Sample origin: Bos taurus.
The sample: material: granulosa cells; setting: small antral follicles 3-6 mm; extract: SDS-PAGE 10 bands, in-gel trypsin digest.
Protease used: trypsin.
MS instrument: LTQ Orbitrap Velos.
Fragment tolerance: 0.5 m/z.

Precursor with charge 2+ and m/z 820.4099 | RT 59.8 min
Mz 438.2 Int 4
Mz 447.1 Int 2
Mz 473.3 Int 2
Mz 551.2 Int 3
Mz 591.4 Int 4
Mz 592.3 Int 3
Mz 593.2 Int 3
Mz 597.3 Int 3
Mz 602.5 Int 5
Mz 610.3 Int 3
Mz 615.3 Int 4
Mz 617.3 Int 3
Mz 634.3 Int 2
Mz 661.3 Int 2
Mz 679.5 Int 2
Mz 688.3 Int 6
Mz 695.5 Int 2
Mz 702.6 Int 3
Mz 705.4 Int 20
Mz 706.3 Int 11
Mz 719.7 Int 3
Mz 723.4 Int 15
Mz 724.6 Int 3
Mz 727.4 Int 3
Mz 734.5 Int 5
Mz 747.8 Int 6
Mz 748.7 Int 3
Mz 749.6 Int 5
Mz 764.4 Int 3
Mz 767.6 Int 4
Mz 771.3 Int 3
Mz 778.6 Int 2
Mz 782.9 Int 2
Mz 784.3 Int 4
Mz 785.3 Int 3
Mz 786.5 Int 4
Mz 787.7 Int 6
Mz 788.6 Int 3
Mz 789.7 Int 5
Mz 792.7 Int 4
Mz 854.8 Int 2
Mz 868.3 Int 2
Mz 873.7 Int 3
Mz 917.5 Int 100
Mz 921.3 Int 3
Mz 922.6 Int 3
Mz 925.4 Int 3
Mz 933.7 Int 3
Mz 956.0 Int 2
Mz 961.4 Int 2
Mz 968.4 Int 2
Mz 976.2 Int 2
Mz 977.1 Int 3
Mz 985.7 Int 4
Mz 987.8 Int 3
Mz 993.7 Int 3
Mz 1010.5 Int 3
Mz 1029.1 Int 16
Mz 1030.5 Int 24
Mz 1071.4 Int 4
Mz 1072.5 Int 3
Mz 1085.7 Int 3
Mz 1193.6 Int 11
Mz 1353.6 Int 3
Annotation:
447.1 b(4)
473.3 y(4)
602.5 y(5)
610.3 b(5)
705.4 b(6)-H2O
723.4 b(6)
724.6 b(6) isotope
749.6 y(6)
917.5 y(8)
1030.5 y(9)
1193.6 y(10)
1353.6 y(11)
First choice: ATNC(+57.02)YLPAFENVLK
Probability correct: 99%
Formula: C74H114N18O22S
Explained intensity: 51%
Bonds covered: 7 of 13
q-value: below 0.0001
Protein: Glutathione S-transferase (GSTA5, E1BGC0)
Protein's organism: Bos taurus
Measured neutral mass: 1638.805 Da
Order not shown by the fragments: A1-N3, P7-A8, N11-K14